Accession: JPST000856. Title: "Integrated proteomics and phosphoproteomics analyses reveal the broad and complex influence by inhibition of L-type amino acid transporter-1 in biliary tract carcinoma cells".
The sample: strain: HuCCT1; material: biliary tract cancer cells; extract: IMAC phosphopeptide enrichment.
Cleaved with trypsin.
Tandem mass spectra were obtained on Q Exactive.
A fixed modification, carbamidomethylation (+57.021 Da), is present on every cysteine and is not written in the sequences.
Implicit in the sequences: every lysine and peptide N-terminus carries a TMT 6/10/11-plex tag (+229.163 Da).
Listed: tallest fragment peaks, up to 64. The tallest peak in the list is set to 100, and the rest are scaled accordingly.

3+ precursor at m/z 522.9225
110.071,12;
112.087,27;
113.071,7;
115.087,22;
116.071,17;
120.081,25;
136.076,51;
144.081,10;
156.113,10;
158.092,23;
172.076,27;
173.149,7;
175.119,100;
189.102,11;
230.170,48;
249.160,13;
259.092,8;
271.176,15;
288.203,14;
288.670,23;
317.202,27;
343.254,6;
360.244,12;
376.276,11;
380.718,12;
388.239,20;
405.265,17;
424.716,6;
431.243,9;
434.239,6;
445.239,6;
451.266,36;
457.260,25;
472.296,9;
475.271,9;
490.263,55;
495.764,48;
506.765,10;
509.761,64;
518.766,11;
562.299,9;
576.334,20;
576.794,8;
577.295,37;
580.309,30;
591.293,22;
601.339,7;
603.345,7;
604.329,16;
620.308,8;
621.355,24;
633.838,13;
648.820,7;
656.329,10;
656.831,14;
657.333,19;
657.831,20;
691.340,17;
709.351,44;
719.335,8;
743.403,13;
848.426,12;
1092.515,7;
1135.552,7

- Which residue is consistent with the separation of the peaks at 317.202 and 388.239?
  Measured gap 71.037 versus residue mass 71.037: a match to alanine (A).

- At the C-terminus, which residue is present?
  It is arginine (R).

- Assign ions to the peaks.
  175.119	y1
288.203	y2
451.266	y3
580.309	y4
709.351	y5
506.765	y7^2
317.202	b1
388.239	b2
158.092	y1-17
271.176	y2-17
434.239	y3-17
562.299	y4-18
691.340	y5-18
848.426	y6-17
424.716	y6-17^2
576.794	y9-98^2
457.260	b3-98
604.329	b4-98
380.718	b5-98^2
445.239	b6-98^2
509.761	b7-98^2
591.293	b8-98^2
360.244	a2
490.263	precursor-98^3
259.092	internal EE
112.087	immonium R-17
120.081	immonium F
136.076	immonium Y
230.170	whole tag

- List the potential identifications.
  SAS(ph)FREEYIR (prob. 99%)

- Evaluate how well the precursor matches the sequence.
  Calc. m/z 522.9220, error +0.9 ppm.

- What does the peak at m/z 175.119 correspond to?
  The identity of the m/z 175.119 peak is y1: the last residue (R), charge 1+.

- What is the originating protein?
  Plasminogen activator inhibitor 2 (SERPINB2, P05120), residues 134 to 143.